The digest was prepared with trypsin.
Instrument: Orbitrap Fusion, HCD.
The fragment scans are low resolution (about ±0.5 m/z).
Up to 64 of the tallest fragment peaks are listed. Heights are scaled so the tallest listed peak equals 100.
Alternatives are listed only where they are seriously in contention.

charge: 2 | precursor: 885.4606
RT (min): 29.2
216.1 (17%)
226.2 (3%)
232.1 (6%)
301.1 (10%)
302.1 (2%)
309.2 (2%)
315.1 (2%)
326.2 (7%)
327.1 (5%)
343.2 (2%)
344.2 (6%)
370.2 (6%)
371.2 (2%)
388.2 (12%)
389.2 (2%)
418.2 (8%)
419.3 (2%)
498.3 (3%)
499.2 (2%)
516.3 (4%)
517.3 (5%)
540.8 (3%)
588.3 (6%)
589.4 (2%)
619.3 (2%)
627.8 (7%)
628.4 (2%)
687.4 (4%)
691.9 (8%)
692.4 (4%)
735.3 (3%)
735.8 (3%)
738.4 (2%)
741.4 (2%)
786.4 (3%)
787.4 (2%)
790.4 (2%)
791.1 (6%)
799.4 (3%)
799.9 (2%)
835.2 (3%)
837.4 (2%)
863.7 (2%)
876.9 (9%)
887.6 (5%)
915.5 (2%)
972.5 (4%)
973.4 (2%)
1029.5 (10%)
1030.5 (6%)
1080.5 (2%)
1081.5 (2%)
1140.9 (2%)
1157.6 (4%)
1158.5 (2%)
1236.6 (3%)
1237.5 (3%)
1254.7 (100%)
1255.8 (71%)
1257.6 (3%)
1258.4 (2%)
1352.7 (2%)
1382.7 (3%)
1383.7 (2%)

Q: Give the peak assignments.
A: 232.1: y2 +GR; 418.2: y4 +GE; 517.3: y5 +V; 588.3: y6 +A; 687.4: y7 +V; 786.4: y8 +V; 915.5: y9 +E; 972.5: y10 +G; 1029.5: y11 +G; 1157.6: y12 +Q; 1254.7: y13 +P; 1382.7: y14 +K; 691.9: y14 2+; 735.3: y15 2+ +S; 799.4: y16 2+ +Q; 835.2: y17 2+ +A; 301.1: b3 +TAQ; 388.2: b4 +S; 516.3: b5 +K; 741.4: b7 +PQ; 1352.7: b14; 343.2: y3-H2O; 344.2: y3-NH3; 370.2: b4-H2O; 498.3: b5-H2O; 837.4: b9-H2O; 389.2: b4 M+1; 419.3: y4 M+1; 589.4: y6 M+1; 787.4: y8 M+1; 973.4: y10 M+1; 1030.5: y11 M+1; 1158.5: y12 M+1; 1255.8: y13 M+1; 1383.7: y14 M+1

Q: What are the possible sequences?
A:
1) TAQSKPQGGEVVAVGEGR 0.99

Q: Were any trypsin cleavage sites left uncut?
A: No.

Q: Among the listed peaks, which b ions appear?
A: b3, b4, b5, b7 and b14.